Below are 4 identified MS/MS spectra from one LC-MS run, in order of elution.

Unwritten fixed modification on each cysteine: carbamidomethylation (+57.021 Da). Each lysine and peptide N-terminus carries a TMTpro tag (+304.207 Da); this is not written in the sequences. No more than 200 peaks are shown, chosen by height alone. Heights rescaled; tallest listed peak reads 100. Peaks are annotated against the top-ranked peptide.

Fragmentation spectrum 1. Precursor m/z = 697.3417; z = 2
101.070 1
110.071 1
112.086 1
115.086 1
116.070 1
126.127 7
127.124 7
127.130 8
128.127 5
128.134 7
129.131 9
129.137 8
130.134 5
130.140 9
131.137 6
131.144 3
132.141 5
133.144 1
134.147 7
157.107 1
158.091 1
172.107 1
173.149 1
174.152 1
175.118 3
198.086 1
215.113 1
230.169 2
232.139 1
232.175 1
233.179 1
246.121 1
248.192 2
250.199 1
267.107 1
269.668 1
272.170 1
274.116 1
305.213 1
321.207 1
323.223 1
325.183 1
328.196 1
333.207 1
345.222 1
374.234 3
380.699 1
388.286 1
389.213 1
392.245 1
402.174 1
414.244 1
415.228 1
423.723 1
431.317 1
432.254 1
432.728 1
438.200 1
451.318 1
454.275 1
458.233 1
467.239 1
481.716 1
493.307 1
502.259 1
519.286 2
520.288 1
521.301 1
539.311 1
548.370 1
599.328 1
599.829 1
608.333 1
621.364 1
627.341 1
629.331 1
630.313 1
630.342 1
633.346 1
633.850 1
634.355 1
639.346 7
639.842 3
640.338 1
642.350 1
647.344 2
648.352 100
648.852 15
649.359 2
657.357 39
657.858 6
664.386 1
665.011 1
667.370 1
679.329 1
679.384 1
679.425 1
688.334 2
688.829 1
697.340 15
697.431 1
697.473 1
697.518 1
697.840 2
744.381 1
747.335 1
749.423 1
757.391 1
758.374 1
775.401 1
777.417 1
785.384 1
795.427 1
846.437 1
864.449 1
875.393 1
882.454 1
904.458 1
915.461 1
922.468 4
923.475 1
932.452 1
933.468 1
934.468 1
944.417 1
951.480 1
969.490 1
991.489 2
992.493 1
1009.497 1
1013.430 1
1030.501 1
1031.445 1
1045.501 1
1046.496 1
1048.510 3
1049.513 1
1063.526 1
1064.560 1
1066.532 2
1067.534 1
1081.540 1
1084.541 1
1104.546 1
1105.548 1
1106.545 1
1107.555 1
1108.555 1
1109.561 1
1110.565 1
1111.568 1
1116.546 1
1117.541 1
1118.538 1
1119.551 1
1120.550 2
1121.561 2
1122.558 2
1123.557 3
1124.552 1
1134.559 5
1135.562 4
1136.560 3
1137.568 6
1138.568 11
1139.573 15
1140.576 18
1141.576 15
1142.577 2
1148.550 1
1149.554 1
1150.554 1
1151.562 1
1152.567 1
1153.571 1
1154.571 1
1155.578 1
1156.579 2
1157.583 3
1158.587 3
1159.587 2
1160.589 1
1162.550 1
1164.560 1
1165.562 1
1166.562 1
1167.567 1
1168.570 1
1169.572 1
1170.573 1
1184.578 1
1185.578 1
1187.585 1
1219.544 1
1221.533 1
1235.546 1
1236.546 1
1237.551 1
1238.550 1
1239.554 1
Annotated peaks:
  101.070 imm(Q)
  112.086 imm(R-NH3)
  126.127 reporter
  127.124 reporter
  127.130 reporter
  128.127 reporter
  128.134 reporter
  129.131 reporter
  129.137 reporter
  130.134 reporter
  130.140 reporter
  131.137 reporter
  131.144 reporter
  132.141 reporter
  133.144 reporter
  134.147 reporter
  157.107 y1-H2O
  158.091 y1-NH3
  175.118 y1
  215.113 y2-NH3
  232.139 y2
  305.213 cleaved tag
  328.196 y3-NH3
  345.222 y3
  414.244 y4-H2O
  415.228 y4-NH3
  432.254 y4
  502.259 y5-NH3
  519.286 y5
  520.288 y5 13C
  521.301 b2-H3PO4
  629.331 y6-H2O
  630.313 y6-NH3
  647.344 y6
  648.352 prec-H3PO4²⁺
  648.852 prec-H3PO4²⁺ 13C
  649.359 prec-H3PO4²⁺ 13C2
  688.334 prec-H2O²⁺
  688.829 prec-H2O²⁺ 13C
  697.340 prec²⁺
  747.335 b3
  757.391 y7-H2O
  758.374 y7-NH3
  775.401 y7
  777.417 b4-H3PO4
  864.449 b5-H3PO4
  875.393 b4
  904.458 y8-H2O
  922.468 y8
  923.475 y8 13C
  944.417 b5-H2O
  951.480 b6-H3PO4
  1031.445 b6-H2O
  1064.560 b7-H3PO4
  1162.550 b7
Candidate sequences: {"S(+79.97)FQQSSLGR": "confident, 99%"}
Explained intensity: 53%

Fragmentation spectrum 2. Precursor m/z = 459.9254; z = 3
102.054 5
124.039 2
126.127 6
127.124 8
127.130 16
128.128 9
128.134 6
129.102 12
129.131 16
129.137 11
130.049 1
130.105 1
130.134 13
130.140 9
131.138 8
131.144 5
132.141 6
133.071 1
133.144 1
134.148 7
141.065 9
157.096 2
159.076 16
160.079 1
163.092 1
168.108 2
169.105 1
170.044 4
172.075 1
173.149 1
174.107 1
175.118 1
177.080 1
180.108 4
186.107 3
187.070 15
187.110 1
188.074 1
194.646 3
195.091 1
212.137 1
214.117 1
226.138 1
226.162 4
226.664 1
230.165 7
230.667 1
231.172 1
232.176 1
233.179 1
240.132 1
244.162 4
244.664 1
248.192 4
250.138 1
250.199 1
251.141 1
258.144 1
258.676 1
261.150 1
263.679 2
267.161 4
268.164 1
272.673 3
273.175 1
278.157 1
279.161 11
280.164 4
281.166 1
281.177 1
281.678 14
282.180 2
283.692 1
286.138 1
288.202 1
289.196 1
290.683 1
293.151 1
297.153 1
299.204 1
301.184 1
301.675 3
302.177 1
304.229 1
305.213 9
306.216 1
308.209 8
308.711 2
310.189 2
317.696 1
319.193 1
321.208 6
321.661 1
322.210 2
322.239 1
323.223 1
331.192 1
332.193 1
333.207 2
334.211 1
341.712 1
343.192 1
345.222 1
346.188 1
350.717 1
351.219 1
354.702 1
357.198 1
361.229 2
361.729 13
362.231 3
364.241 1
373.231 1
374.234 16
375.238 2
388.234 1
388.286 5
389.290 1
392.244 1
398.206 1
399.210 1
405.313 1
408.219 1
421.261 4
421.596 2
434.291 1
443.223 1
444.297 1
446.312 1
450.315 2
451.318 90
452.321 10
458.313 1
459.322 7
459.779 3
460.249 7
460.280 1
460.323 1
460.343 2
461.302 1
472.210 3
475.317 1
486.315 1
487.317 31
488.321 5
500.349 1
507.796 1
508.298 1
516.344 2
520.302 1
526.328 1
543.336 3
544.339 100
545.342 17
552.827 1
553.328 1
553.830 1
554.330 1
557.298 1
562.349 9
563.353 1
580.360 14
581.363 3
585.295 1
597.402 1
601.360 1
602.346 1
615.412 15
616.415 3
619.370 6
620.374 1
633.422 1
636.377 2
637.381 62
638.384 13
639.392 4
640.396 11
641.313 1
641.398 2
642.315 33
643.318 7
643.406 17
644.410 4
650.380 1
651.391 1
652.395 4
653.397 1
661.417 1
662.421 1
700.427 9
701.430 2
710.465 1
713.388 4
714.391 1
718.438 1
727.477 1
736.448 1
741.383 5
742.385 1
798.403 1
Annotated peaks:
  102.054 imm(E)
  126.127 reporter
  127.124 reporter
  127.130 reporter
  128.128 reporter
  128.134 reporter
  129.102 int(GV-CO)
  129.131 reporter
  129.137 reporter
  130.134 reporter
  130.140 reporter
  131.138 reporter
  131.144 reporter
  132.141 reporter
  133.144 reporter
  134.148 reporter
  157.096 int(GV)
  159.076 int(GE-CO)
  160.079 int(GE-CO) 13C
  187.070 int(GE)
  188.074 int(GE) 13C
  214.117 int(GVG)
  226.162 y1²⁺
  226.664 y1²⁺ 13C
  281.678 y2-H2O²⁺
  282.180 y2-H2O²⁺ 13C
  286.138 int(VGE)
  290.683 y2²⁺
  305.213 cleaved tag
  306.216 cleaved tag 13C
  310.189 y3-H2O²⁺
  319.193 y3²⁺
  388.234 y5-H2O²⁺
  434.291 y1-NH3
  451.318 y1
  452.321 y1 13C
  472.210 b1
  487.317 b2-H3PO4
  488.321 b2-H3PO4 13C
  544.339 b3-H3PO4
  545.342 b3-H3PO4 13C
  557.298 a2
  562.349 y2-H2O
  563.353 y2-H2O 13C
  580.360 y2
  581.363 y2 13C
  585.295 b2
  619.370 y3-H2O
  620.374 y3-H2O 13C
  637.381 y3
  638.384 y3 13C
  639.392 y3 13C2
  642.315 b3
  643.318 b3 13C
  643.406 b4-H3PO4
  644.410 b4-H3PO4 13C
  700.427 b5-H3PO4
  701.430 b5-H3PO4 13C
  713.388 a4
  714.391 a4 13C
  718.438 y4-H2O
  736.448 y4
  741.383 b4
  742.385 b4 13C
  798.403 b5
Candidate sequences: {"S(+79.97)LGVGEK": "confident, 99%"}
Explained intensity: 72%

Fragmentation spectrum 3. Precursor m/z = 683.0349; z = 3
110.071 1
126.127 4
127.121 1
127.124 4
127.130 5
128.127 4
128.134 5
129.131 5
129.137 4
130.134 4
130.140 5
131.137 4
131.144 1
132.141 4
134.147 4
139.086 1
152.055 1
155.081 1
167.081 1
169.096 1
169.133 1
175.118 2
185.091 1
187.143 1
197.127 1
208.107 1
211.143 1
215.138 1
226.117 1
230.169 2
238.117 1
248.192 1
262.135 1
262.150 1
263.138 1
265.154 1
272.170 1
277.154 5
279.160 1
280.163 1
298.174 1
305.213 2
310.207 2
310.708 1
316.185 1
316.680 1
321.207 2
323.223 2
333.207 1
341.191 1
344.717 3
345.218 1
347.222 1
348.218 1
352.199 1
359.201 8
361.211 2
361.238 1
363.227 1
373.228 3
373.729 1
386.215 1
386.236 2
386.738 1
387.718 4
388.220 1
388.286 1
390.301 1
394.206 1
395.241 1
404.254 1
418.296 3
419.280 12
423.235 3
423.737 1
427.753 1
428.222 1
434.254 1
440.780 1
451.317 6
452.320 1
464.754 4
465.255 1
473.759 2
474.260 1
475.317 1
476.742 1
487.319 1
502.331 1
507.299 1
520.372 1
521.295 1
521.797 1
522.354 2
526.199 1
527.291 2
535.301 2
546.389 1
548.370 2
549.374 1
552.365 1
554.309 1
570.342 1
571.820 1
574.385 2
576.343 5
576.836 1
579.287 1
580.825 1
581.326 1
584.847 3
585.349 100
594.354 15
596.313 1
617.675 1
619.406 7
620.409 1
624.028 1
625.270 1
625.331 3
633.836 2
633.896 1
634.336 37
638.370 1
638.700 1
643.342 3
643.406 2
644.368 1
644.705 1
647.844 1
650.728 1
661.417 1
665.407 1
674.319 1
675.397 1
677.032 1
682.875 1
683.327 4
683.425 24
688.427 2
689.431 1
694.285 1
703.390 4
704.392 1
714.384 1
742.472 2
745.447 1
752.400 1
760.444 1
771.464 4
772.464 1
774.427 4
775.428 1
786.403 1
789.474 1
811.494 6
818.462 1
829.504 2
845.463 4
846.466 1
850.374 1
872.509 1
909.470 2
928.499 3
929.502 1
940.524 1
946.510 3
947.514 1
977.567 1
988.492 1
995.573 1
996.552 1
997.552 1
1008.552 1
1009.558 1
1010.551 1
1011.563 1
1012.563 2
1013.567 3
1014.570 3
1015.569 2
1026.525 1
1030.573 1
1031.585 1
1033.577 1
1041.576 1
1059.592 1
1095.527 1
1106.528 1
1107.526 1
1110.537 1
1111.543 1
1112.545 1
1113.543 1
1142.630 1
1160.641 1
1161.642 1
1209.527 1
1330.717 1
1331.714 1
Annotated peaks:
  126.127 reporter
  127.121 reporter
  127.124 reporter
  127.130 reporter
  128.127 reporter
  128.134 reporter
  129.131 reporter
  129.137 reporter
  130.134 reporter
  130.140 reporter
  131.137 reporter
  131.144 reporter
  132.141 reporter
  134.147 reporter
  305.213 cleaved tag
  310.207 y3²⁺
  310.708 y3²⁺ 13C
  344.717 y4-H3PO4²⁺
  345.218 y4-H3PO4²⁺ 13C
  395.241 y5-H3PO4²⁺
  434.254 b1
  451.317 y1
  452.320 y1 13C
  522.354 y2
  535.301 b2
  619.406 y3
  620.409 y3 13C
  675.397 a4
  677.032 prec-H2O³⁺
  688.427 y4-H3PO4
  689.431 y4-H3PO4 13C
  703.390 b4
  704.392 b4 13C
  774.427 b5
  775.428 b5 13C
  786.403 y4
  789.474 y5-H3PO4
  845.463 b6
  846.466 b6 13C
  928.499 b7-H2O
  929.502 b7-H2O 13C
  946.510 b7
  947.514 b7 13C
  988.492 y6
  1041.576 b8-H2O
  1059.592 b8
  1142.630 b9-H2O
  1160.641 b9
  1161.642 b9 13C
  1330.717 b11-H3PO4
  1331.714 b11-H3PO4 13C
Candidate sequences: {"ETPAAATLTTS(+79.97)PAK": "fairly confident, 90%"}
Explained intensity: 24%

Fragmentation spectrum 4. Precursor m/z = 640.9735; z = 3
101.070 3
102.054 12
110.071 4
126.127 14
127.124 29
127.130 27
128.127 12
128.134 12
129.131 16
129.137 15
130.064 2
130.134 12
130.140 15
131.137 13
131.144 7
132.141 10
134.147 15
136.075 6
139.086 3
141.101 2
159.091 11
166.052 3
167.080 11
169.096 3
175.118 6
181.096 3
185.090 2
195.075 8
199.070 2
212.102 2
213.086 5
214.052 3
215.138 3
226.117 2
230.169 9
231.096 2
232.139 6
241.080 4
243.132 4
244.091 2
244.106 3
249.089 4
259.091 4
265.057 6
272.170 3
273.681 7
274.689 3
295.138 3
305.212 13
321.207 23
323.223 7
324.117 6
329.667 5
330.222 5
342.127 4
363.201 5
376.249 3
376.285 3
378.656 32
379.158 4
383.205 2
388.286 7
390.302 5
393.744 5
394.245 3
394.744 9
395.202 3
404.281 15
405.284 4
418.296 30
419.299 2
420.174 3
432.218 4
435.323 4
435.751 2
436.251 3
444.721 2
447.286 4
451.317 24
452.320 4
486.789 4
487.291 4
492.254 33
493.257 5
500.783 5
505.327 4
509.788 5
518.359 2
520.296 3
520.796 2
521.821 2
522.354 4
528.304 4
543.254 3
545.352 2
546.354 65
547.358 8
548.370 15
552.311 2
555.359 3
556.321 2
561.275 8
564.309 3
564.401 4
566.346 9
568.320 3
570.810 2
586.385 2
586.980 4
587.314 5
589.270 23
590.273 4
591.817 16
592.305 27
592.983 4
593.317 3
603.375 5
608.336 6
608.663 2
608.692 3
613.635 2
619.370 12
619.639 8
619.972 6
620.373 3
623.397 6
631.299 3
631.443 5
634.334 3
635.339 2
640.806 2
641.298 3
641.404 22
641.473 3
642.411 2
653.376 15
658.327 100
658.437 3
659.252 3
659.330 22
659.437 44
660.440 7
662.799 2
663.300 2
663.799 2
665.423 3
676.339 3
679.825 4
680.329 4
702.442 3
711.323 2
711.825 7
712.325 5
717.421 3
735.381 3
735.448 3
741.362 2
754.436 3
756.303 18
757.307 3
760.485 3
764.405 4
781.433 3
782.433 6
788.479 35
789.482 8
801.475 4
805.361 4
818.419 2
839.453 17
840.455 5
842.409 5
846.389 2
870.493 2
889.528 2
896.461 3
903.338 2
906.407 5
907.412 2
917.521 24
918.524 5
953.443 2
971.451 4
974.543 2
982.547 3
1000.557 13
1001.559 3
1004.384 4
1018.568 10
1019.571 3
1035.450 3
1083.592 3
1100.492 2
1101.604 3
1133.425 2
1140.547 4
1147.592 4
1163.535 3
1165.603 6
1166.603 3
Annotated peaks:
  101.070 imm(Q)
  102.054 imm(E)
  126.127 reporter
  127.124 reporter
  127.130 reporter
  128.127 reporter
  128.134 reporter
  129.131 reporter
  129.137 reporter
  130.134 reporter
  130.140 reporter
  131.137 reporter
  131.144 reporter
  132.141 reporter
  134.147 reporter
  136.075 imm(Y)
  175.118 y1
  213.086 int(ET-H2O)
  215.138 int(LE-CO)
  231.096 int(ET)
  232.139 y2
  241.080 int(EE-H2O)
  243.132 int(LE)
  249.089 int(TM(+15.99))
  259.091 int(EE)
  265.057 int(PS(+79.97))
  305.212 cleaved tag
  329.667 y6-H3PO4²⁺
  378.656 y6²⁺
  379.158 y6²⁺ 13C
  390.302 a1
  395.202 y3
  418.296 b1
  419.299 b1 13C
  492.254 y4
  493.257 y4 13C
  518.359 a2
  546.354 b2
  547.358 b2 13C
  561.275 y5-H3PO4
  619.639 prec-CH4SO³⁺
  619.972 prec-CH4SO³⁺ 13C
  631.443 a3
  658.327 y6-H3PO4
  659.252 y5
  659.330 y6-H3PO4 13C
  659.437 b3
  660.440 b3 13C
  756.303 y6
  757.307 y6 13C
  760.485 a4
  788.479 b4
  789.482 b4 13C
  805.361 y7-H3PO4
  889.528 a5
  903.338 y7
  906.407 y8-H3PO4
  907.412 y8-H3PO4 13C
  917.521 b5
  918.524 b5 13C
  1000.557 b6-H2O
  1001.559 b6-H2O 13C
  1004.384 y8
  1018.568 b6
  1019.571 b6 13C
  1035.450 y9-H3PO4
  1101.604 b7-CH4SO
  1133.425 y9
  1147.592 b7-H2O
  1165.603 b7
  1166.603 b7 13C
Candidate sequences: {"LQLEETM(+15.99)PS(+79.97)PYGR": "confident, 99%"}
Explained intensity: 57%

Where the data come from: TMT-labelled peptides enriched for phosphopeptides (pS/pT/pY), fractionated, analysed by LC-MS with a 180 min gradient. Sample details: fraction: 6. Proteolysis was carried out with trypsin. Fragmentation | HCD.